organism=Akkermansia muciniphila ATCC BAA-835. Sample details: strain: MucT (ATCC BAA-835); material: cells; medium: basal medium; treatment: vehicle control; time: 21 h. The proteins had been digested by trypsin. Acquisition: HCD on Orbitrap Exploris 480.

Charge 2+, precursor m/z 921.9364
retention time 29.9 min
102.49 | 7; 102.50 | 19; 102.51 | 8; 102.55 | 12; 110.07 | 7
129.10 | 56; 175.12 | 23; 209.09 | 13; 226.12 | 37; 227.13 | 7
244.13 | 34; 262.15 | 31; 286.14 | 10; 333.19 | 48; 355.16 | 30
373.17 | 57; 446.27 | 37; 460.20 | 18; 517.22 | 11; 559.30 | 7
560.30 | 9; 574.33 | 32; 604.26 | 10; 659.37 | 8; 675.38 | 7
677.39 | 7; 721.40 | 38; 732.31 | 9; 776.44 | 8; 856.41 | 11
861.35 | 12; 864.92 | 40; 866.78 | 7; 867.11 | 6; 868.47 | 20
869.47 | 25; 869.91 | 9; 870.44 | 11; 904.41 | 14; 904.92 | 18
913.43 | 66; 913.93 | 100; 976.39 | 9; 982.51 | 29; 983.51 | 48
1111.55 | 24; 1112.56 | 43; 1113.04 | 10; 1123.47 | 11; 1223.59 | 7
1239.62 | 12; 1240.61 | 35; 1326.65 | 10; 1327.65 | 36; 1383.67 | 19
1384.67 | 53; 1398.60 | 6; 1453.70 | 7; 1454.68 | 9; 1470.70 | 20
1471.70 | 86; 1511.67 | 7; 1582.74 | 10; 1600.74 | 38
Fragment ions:
mz,ion
175.12,y(1)
262.15,y(2)
333.19,y(3)
446.27,y(4)
574.33,y(5)
721.40,y(6)
868.47,y(7)
982.51,y(8)
1111.55,y(9)
1239.62,y(10)
1326.65,y(11)
1383.67,y(12)
1470.70,y(13)
244.13,b(2)
373.17,b(3)
460.20,b(4)
517.22,b(5)
604.26,b(6)
732.31,b(7)
861.35,b(8)
226.12,b(2)-H2O
355.16,b(3)-H2O
Likeliest peptide: DKESGSQENFFQLASR
How sure: very high, 99%
Competing matches: n/a
Modified residues: none; Calculated mass: 1841.8544 Da; Matched intensity: 38%; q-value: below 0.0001; Protein: Phospholipid/glycerol acyltransferase (Amuc_0593, B2UPF3); Position in protein: 49-64; Neutral mass: 1841.858 Da; Stretches of unproven order: D1-K2